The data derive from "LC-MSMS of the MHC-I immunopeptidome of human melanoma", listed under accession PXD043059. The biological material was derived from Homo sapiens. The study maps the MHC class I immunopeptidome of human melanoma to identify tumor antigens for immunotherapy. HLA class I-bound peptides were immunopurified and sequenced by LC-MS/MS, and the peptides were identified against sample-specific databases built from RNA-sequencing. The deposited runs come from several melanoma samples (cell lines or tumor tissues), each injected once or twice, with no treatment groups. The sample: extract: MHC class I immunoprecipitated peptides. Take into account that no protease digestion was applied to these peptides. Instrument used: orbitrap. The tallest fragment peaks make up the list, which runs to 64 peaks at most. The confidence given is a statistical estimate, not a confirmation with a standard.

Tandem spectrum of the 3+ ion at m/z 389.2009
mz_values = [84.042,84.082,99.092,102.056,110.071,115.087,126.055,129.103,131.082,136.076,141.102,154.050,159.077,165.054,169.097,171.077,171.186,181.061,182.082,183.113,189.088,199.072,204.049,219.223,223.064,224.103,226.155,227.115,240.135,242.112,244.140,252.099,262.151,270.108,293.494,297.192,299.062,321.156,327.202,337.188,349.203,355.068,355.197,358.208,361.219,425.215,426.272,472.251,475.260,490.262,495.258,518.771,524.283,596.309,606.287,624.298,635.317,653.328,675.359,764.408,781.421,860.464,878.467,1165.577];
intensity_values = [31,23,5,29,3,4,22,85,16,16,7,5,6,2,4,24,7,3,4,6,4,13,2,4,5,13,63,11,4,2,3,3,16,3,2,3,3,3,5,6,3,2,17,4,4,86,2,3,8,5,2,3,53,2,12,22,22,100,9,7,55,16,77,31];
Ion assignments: 84.082 [imm(K-NH3)]; 102.056 [a(1)]; 131.082 [int. SA-CO]; 136.076 [imm(Y)]; 141.102 [int. AP-CO]; 159.077 [int. SA]; 169.097 [int. AP]; 182.082 [y(1)]; 189.088 [a(2)]; 199.072 [b(2)-H2O]; 226.155 [int. PK]; 244.140 [int. SR]; 270.108 [b(3)-H2O]; 293.494 [y(7)^3+]; 297.192 [int. APK]; 321.156 [y(2)-NH3]; 337.188 [int. PKE-H2O]; 355.197 [int. PKE]; 425.215 [y(3)]; 472.251 [int. EVSR]; 475.260 [y(8)^2+]; 495.258 [b(5)-H2O]; 518.771 [y(9)^2+]; 524.283 [y(4)]; 624.298 [b(6)-H2O]; 635.317 [y(5)-H2O]; 653.328 [y(5)]; 781.421 [y(6)]; 860.464 [y(7)-H2O]; 878.467 [y(7)]
Interpretation: ESAPKEVSRY
Chance of being right: 0.99
Elemental formula: C50H80N14O18 | Precursor mass error: +2.9 ppm | Matched intensity: 66% | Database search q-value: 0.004 | From protein: cAMP and cAMP-inhibited cGMP 3',5'-cyclic phosphodiesterase 10A (PDE10A, Q9Y233) | Position in protein: 333-342 | Species: Homo sapiens | Measured neutral mass: 1164.581 Da